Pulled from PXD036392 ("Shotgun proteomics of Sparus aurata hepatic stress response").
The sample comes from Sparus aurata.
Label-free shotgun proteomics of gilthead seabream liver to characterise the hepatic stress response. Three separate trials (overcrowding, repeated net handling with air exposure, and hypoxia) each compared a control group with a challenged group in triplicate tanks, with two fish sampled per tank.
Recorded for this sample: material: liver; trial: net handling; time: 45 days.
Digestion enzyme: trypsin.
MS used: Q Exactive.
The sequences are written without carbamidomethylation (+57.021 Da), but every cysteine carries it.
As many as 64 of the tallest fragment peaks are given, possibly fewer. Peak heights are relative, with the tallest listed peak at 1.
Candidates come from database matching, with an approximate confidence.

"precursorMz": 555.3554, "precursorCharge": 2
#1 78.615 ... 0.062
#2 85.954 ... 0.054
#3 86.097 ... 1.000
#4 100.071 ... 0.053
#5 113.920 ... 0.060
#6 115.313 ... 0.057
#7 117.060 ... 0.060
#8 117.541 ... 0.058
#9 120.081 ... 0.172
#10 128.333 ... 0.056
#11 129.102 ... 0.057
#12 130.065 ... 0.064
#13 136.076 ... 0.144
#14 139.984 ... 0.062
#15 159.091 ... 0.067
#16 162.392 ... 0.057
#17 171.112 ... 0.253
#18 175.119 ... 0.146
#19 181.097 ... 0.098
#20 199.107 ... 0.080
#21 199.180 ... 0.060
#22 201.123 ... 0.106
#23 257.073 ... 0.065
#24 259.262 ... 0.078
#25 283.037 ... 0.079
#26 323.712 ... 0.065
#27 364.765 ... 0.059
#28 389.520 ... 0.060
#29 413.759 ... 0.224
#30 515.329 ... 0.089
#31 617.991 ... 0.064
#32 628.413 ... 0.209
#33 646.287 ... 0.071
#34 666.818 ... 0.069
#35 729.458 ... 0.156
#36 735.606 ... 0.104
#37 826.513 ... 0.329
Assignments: 175.119 [y_1 +R]; 515.329 [y_4 +NLL]; 628.413 [y_5 +I]; 729.458 [y_6 +T]; 826.513 [y_7 +P]; 413.759 [y_7^2]; 171.112 [b_2 +LG]; 181.097 [internal PT-H2O]; 199.107 [internal PT]; 86.097 [Imm-L/I]
Interpretation: LGLPTINLLR
ID confidence: very strong, 99%
Formula: C51H92N14O13; Theoretical neutral mass: 1108.6968 Da; Error: -0.5 ppm; Bonds covered: 6 of 9